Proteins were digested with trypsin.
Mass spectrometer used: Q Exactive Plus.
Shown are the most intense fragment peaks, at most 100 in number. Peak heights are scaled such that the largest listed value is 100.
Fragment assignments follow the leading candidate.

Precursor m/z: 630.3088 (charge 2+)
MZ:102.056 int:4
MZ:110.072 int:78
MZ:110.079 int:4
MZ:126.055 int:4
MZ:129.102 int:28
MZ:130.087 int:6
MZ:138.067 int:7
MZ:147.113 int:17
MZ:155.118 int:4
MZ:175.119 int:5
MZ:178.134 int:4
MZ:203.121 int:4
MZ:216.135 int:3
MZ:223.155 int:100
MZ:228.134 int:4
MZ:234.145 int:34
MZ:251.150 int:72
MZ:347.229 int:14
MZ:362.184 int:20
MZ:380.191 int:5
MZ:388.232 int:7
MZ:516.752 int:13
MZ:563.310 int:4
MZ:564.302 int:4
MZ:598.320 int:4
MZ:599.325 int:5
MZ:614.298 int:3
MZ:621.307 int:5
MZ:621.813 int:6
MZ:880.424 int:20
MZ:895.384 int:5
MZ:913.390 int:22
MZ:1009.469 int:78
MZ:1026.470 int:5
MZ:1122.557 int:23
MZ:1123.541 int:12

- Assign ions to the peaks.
  147.113 is y1 +K; 234.145 is y2 +S; 347.229 is y3 +L; 880.424 is y8; 1009.469 is y9 +E; 1122.557 is y10 +I; 251.150 is b2 +HI; 380.191 is b3 +E; 913.390 is b8; 1026.470 is b9 +L; 129.102 is y1-H2O; 130.087 is y1-NH3; 216.135 is y2-H2O; 362.184 is b3-H2O; 895.384 is b8-H2O; 223.155 is a2; 621.307 is parent-H2O++; 102.056 is Imm-E; 110.072 is Imm-H; 621.813 is parent-H2O++ iso1

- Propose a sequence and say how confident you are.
  #1 HIESTESELSK - confident, 99%

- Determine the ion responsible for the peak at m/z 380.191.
  The peak at m/z 380.191 comes from b3, that is, the first 3 residues (HIE), charge 1+.

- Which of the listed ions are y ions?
  y1, y2, y3, y8, y9 and y10.

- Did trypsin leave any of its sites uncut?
  No site was missed.